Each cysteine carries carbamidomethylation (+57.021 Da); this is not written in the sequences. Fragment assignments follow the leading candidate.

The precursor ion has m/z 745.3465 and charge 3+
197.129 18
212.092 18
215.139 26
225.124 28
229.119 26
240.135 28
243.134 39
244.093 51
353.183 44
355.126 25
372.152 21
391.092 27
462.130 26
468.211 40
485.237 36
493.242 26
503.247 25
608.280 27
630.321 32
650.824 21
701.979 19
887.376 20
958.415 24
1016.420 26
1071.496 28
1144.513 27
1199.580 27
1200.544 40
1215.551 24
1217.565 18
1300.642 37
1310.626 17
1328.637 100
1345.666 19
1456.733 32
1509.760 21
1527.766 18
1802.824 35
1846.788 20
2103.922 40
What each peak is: 229.119 y(2)-NH3+ | 240.135 b(2)-H2O+ | 391.092 int(CDD) | 462.130 int(ACDD) | 608.280 b(10)++ | 1144.513 b(9)+ | 1215.551 b(10)+ | 1300.642 a(11)+ | 1310.626 b(11)-H2O+ | 1328.637 b(11)+ | 1456.733 b(12)+ | 1509.760 b(13)-H2O+ | 1527.766 b(13)+ | 1802.824 b(15)+ | 1846.788 y(16)-NH3+
Rank 1: KELEEERDDALKACDDANI (0.90)
Mods: only the fixed ones
Molecular formula: C90H148N26O38S
Monoisotopic mass: 2233.0169 Da
Explained intensity: 40%
Cleavages seen: 6 of 18
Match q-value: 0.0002
From protein: Malate dehydrogenase, cytoplasmic (mdh-1, Q9UAV5)
Protein's organism: Caenorhabditis elegans

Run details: organism=Caenorhabditis elegans. Sample conditions: strain: syp-4::ha(ie29); gfp::cosa-1(meIs8); genotype: HA-tagged SYP-4, GFP-tagged COSA-1; material: meiotic nuclei from germline; time: young adult (48 hours after L1); medium: peptone-enriched nematode growth medium with E. coli OP50; treatment: bait: anti-HA antibody (SYP-4::HA); extract: anti-HA immunoprecipitation, in-gel digestion. Protein cleavage by chymotrypsin.